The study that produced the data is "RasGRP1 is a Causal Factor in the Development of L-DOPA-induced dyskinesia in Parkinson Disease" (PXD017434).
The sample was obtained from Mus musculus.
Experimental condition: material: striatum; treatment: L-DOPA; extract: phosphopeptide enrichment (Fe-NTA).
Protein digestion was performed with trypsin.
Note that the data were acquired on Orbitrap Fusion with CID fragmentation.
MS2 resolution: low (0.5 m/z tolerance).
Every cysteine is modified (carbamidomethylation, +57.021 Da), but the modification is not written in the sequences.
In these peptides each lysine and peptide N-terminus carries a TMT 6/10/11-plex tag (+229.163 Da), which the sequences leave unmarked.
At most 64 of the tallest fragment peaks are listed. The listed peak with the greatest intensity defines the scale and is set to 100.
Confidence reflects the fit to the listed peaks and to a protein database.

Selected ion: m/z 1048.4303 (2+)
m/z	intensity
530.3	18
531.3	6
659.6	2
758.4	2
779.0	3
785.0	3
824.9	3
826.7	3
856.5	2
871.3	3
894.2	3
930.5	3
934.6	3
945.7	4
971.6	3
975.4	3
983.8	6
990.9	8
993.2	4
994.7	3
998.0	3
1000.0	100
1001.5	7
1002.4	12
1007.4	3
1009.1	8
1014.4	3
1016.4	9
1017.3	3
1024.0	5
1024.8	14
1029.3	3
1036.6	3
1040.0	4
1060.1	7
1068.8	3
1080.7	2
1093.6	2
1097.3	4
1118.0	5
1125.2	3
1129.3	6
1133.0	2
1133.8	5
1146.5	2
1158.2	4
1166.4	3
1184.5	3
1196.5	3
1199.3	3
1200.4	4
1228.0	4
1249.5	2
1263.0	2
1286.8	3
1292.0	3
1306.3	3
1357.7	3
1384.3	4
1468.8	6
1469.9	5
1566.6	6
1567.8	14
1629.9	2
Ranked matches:
- ASCEALYS[+79.9663]EMDPEER: 60%
Identified fragments: b7 (1024.8), b11 (1566.6), y6-H2O (758.4), b8-H3PO4 (1093.6), y4 or b3-H2O (530.3)